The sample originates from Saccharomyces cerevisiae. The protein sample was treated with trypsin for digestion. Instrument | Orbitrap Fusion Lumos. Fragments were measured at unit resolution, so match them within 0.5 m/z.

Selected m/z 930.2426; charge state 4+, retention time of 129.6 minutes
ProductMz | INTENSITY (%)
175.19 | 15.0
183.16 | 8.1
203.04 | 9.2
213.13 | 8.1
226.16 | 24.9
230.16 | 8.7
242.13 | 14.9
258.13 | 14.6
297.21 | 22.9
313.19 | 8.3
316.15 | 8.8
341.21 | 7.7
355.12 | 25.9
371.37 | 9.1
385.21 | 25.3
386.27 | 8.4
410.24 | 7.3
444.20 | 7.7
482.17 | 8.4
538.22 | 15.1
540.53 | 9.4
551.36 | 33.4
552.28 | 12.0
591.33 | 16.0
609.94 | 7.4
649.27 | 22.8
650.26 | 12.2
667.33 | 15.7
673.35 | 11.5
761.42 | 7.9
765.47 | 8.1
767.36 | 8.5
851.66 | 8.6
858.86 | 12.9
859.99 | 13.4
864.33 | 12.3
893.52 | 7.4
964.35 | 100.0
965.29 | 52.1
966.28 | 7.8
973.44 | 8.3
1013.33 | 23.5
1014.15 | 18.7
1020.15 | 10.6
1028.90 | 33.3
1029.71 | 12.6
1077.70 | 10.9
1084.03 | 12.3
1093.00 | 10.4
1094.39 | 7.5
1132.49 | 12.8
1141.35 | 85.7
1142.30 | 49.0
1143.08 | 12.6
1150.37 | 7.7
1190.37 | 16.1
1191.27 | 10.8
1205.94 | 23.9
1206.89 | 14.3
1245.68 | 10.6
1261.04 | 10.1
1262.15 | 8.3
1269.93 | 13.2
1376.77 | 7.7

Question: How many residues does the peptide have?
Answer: 33 residues.

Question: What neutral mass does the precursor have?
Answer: 3716.941 Da, obtained as 4 × (m/z − 1.00728).

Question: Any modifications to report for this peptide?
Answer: Yes. Modification entry: phosphorylation on S30.

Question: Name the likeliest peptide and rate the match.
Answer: MALQTQPAQLQEPQEPLSTLRPVSNPTIPS(+79.97)PLR
Conf.: 98%
Other contenders: n/a

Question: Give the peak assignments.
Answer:
* 175.19 = y(1)
* 385.21 = y(3)
* 649.27 = y(5)
* 964.35 = y(17)++
* 1013.33 = y(18)++
* 1077.70 = y(19)++
* 1190.37 = y(21)++
* 203.04 = b(2)
* 316.15 = b(3)
* 444.20 = b(4)
* 673.35 = b(6)
* 551.36 = y(5)-H3PO4
* 765.47 = y(7)-H3PO4
* 1028.90 = y(19)-H3PO4++
* 1141.35 = y(21)-H3PO4++ or y(20)++
* 386.27 = y(3) isotope
* 650.26 = y(5) isotope